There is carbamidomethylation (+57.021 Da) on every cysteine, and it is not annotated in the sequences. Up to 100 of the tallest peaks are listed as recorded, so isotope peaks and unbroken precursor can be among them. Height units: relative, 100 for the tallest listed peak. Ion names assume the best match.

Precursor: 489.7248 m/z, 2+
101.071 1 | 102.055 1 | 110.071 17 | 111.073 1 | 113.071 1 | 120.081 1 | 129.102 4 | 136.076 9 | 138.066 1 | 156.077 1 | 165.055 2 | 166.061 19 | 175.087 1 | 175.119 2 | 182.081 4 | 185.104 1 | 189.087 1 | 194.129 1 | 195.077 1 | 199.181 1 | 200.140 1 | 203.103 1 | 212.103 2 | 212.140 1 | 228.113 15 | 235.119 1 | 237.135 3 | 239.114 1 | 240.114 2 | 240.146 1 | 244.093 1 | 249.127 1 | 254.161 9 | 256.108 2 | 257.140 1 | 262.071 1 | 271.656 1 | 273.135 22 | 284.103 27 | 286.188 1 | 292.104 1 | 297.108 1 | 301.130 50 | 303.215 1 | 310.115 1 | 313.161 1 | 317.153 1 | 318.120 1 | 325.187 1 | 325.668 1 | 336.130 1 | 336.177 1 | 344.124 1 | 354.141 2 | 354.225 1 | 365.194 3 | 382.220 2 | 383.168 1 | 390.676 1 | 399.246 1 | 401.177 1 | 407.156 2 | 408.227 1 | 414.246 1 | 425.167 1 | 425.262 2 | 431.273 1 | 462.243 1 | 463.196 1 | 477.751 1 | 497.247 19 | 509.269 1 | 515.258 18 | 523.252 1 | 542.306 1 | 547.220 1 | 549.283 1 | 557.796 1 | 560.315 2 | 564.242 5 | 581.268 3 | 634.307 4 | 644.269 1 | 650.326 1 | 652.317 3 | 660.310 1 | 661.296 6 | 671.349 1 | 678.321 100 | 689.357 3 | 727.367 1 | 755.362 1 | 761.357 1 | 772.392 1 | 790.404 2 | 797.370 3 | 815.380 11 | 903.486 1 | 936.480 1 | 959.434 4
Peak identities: immonium Q (101.071), immonium H (110.071), immonium H+i (111.073), immonium Y (136.076), y1 (182.081), internal HP (235.119), internal QD (244.093), internal PR (254.161), a2 (273.135), y2 (297.108), b2 (301.130), internal PRQ (382.220), b6-NH3²⁺ (390.676), y3-H2O (407.156), y3 (425.167), internal PRQD (497.247), y4-NH3 (564.242), y4 (581.268), y5-H2O (660.310), y5-NH3 (661.296), y5 (678.321), b6 (797.370), y6 (815.380)
Ranking:
1) YHPRQDY, 0.99
Elemental formula: C44H59N13O13; Precursor mass error: -0.5 ppm; Explained intensity: 64%; Bonds covered: 6 of 6; Species: Caenorhabditis elegans; Order not shown by the fragments: none

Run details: Species sampled: Caenorhabditis elegans. Digest: chymotrypsin.